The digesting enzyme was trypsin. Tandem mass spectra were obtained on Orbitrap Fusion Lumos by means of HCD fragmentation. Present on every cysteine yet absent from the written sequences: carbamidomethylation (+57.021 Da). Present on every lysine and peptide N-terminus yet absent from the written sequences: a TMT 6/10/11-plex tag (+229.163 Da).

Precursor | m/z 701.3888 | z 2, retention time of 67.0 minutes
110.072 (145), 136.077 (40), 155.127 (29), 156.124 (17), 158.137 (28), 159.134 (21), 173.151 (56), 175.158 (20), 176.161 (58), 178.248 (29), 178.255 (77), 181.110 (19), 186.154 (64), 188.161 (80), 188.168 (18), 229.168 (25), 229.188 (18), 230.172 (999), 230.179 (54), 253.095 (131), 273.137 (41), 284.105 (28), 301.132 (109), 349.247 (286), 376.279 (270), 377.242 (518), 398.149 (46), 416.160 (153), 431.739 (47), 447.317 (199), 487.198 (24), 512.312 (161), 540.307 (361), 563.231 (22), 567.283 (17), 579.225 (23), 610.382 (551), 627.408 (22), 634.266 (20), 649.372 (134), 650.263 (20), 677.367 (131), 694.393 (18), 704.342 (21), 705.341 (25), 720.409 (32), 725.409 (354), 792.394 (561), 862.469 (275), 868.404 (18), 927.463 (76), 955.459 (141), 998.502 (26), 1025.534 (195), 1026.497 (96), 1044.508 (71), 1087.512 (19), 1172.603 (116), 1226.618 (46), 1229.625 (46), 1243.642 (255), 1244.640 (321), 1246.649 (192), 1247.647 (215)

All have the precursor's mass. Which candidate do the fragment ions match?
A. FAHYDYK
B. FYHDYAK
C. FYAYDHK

B

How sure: confident, 99%
Identified fragments:
- 110.072: imm(H)
- 136.077: imm(Y)
- 230.172: tag ion
- 253.095: HD internal
- 273.137: YH-CO internal
- 301.132: YH internal
- 349.247: a1
- 376.279: y1
- 377.242: b1
- 416.160: YHD internal
- 431.739: y5^2
- 447.317: y2
- 487.198: HDYA internal
- 512.312: a2
- 540.307: b2
- 579.225: YHDY internal
- 610.382: y3
- 649.372: a3
- 677.367: b3
- 725.409: y4
- 792.394: b4
- 862.469: y5
- 927.463: a5
- 955.459: b5
- 998.502: a6
- 1025.534: y6
- 1026.497: b6